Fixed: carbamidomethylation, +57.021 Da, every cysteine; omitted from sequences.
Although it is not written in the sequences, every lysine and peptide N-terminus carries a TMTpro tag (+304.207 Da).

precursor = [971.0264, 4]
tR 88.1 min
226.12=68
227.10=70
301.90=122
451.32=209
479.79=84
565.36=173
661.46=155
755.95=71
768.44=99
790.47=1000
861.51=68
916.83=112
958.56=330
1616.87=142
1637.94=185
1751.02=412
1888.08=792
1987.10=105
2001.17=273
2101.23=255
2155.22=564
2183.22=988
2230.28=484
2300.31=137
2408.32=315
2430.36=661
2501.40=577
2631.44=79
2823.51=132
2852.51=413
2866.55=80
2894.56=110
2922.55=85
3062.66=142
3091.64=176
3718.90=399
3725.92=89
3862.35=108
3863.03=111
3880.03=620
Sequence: RDLEWVERLDVTLGPVPEIGGSEAPAPQNK
ID confidence: 90%
Mods: only the fixed ones | Elemental formula: C160[13C]14H280N42[15N]4O53 | Theoretical neutral mass: 3880.0980 Da | Mass error: -5.5 ppm | Matched intensity: 39% | Neutral mass: 3880.076 Da
Annotation:
790.47 → y4
2183.22 → b16
2155.22 → a16
2852.51 → b23
958.56 → y6
451.32 → y1
3091.64 → b26
565.36 → y2
1616.87 → b10
1987.10 → b14
479.79 → y6^2
2631.44 → y23-H2O
861.51 → y5

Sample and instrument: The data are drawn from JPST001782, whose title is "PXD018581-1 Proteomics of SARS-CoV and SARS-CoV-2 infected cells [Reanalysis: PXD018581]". The proteins had been digested by trypsin. The instrument used was Q Exactive HF-X.